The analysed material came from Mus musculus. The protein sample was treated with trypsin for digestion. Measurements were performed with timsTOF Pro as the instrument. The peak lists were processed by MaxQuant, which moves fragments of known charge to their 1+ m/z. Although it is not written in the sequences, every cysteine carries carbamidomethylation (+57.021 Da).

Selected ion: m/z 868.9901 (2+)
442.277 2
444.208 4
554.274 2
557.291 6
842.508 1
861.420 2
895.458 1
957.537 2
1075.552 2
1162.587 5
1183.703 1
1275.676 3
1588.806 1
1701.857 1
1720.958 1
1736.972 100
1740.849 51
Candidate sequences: {"HMAK[+86.0368]LLDSITVPVAR": "35%"}
Observed mass: 1735.966 Da
Matched peaks: y4 (442.277); b4 (554.274); y8 (842.508); y9 (957.537); y11 (1183.703); prec (1736.972)